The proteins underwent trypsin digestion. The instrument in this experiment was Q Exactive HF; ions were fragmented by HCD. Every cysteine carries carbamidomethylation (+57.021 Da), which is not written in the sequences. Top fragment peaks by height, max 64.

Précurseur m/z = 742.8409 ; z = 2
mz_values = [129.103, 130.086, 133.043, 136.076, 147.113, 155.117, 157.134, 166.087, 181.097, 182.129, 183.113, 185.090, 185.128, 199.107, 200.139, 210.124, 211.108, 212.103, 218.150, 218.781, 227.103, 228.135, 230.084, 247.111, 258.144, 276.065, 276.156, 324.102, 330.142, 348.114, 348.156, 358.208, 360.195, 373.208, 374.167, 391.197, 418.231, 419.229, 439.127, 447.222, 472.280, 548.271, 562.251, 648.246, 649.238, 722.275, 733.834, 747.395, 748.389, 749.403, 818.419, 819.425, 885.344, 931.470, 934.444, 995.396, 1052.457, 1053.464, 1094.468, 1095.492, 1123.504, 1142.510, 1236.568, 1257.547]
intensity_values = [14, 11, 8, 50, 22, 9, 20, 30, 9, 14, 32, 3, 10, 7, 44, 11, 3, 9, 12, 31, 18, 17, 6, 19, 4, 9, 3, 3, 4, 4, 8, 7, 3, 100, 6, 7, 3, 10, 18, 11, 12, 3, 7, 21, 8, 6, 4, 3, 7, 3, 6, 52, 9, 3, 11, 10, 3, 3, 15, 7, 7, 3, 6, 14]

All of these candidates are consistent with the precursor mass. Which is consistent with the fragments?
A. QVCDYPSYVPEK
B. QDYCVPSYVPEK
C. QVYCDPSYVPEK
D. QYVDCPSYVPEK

Option C.

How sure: 99%
Annotated peaks:
  373.208 y3
  819.425 y7
  136.076 immonium Y
  200.139 a2
  147.113 y1
  648.246 b5-H2O
  227.103 internal PE
  439.127 internal YCD
  228.135 b2
  129.103 y1-H2O
  1257.547 y10
  472.280 y4
  210.124 b2-H2O
  934.444 y8
  130.086 y1-NH3
  447.222 internal PSYV
  995.396 b8-H2O
  276.065 internal CD
  133.043 immonium C(cam)
  348.156 internal PSY
  199.107 internal PE-CO
  391.197 b3
  374.167 b3-NH3
  733.834 precursor-H2O²⁺
  258.144 y2-H2O
  276.156 y2
  185.090 internal PS
  211.108 b2-NH3
  324.102 internal YC